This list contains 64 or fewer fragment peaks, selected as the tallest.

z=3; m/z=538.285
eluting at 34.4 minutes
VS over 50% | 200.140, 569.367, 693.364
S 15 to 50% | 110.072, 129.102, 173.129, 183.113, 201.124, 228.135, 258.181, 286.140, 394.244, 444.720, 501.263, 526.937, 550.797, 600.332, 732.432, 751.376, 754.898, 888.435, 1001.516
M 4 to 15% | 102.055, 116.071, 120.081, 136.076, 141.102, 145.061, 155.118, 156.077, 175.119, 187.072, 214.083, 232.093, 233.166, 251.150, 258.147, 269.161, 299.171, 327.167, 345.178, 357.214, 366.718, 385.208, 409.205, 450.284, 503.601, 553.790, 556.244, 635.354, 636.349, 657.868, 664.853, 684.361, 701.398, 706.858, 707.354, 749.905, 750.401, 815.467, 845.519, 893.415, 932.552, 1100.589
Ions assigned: imm E 102.06, imm H 110.07, imm F 120.08, y1 175.12, GE internal 187.07, a2 200.14, b2 228.14, IH internal 251.15, GEV internal 286.14, GEVV internal 385.21, y7++ 444.72, y3 450.28, y8++ 501.26, y9++ 550.80, y10++ 600.33, y5 636.35, y11++ 664.85, y12-H2O++ 684.36, y12++ 693.36, y13++ 749.91, y13++ M+1 750.40, y6 751.38, y7 888.44, y8 1001.52, y9 1100.59
Sequence: NLGEVVIHDADKFR
Probability: 99%
Chemical formula: C71H113N21O22 | Backbone bonds with an ion: 11 of 13 | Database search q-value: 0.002 | Precursor neutral mass: 1611.833 Da

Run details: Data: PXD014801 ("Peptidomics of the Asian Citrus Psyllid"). The biological material was derived from Diaphorina citri. The analysis was done without digesting the sample with a protease. Spectra from Orbitrap Fusion Lumos.